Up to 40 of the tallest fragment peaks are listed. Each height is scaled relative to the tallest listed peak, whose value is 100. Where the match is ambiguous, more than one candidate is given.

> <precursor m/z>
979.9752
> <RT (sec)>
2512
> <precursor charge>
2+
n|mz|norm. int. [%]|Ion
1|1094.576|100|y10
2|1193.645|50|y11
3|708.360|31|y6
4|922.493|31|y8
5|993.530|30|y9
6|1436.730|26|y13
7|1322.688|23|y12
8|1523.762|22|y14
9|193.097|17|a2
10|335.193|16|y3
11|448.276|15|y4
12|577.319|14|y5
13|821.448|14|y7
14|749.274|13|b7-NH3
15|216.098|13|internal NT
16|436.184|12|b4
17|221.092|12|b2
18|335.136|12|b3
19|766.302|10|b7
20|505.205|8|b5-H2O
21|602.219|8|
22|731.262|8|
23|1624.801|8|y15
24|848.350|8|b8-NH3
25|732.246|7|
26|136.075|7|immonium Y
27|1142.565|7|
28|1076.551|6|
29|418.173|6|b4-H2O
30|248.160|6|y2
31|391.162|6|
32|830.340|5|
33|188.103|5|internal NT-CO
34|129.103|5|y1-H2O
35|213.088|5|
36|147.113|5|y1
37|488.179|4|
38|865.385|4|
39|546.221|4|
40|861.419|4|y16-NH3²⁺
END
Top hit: GYNTSNEVTATIMELSTK
Confidence: very high, 99%
Other possibilities: none found
Chemical formula: C82H135N21O32S
Monoisotopic mass: 1957.9303 Da
Error: +2.8 ppm
Intensity explained: 89%
From protein: 3-hydroxybutyryl-CoA dehydrogenase (Celly_3277, F0RF77)
Protein's organism: Cellulophaga lytica

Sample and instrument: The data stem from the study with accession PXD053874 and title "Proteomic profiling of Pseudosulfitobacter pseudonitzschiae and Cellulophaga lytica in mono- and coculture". Species in the dataset: Cellulophaga lytica and Pseudosulfitobacter pseudonitzschiae. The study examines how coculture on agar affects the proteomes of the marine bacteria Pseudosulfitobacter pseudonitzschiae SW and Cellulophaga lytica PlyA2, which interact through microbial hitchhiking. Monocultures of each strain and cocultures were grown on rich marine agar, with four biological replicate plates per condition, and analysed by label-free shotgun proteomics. Recorded for this sample: material: cells from agar colonies; medium: RMAR agar (1.2% agar). Peptides were generated by digestion with trypsin. MS instrument: Orbitrap Exploris 480 | fragmentation: HCD.